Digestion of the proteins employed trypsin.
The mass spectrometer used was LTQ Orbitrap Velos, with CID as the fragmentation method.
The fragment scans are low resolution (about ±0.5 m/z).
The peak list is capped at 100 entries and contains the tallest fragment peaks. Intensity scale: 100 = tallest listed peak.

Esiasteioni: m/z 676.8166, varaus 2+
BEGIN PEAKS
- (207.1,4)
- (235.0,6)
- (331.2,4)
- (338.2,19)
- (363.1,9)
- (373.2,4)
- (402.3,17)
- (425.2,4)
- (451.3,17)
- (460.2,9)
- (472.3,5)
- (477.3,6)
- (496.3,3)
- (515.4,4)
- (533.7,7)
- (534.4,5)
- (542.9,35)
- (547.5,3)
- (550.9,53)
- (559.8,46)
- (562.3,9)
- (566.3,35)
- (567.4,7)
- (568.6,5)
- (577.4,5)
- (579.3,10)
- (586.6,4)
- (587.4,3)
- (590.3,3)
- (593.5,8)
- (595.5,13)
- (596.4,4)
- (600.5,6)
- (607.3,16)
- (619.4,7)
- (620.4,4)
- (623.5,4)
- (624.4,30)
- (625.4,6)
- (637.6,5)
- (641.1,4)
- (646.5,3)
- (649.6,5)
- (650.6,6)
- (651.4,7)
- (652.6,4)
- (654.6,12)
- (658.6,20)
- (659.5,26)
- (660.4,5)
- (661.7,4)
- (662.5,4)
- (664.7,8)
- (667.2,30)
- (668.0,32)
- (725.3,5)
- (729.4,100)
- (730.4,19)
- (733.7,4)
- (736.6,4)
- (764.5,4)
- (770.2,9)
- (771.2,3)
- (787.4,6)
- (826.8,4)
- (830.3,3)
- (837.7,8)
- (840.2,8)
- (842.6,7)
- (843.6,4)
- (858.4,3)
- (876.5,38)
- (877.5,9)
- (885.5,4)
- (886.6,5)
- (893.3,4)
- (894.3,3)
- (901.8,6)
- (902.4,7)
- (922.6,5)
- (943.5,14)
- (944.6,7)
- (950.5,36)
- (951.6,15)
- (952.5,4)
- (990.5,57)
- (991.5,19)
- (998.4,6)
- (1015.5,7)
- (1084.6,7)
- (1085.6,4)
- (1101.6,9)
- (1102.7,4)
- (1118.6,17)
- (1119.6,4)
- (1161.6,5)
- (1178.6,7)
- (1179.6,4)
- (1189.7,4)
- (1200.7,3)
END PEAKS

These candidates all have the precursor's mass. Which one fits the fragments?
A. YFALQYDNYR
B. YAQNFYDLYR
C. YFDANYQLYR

B, which is YAQNFYDLYR. Matches among the b and y ions: 10 for A, 18 for B and 8 for C.

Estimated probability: 0.99
Fragment annotation: 729.4 = y5 | 990.5 = y7 | 550.9 = y8-H2O^2 | 559.8 = y8^2 | 876.5 = y6 | 566.3 = y4 | 668.0 = precursor-H2O^2 | 624.4 = b5 | 730.4 = y5 13C | 991.5 = y7 13C | 338.2 = y2 | 1118.6 = y8 | 451.3 = y3 | 607.3 = b5-NH3 | 595.5 = y9^2 | 460.2 = b4-NH3 | 877.5 = y6 13C | 1101.6 = y8-NH3 | 363.1 = b3 | 567.4 = y4 13C | 1178.6 = b9 | 902.4 = b7 | 1015.5 = b8 | 787.4 = b6 | 477.3 = b4 | 998.4 = b8-NH3 | 625.4 = b5 13C | 1161.6 = b9-NH3 | 1102.7 = y8-NH3 13C | 1189.7 = y9 | 1119.6 = y8 13C | 207.1 = a2 | 1179.6 = b9 13C | 858.4 = y6-H2O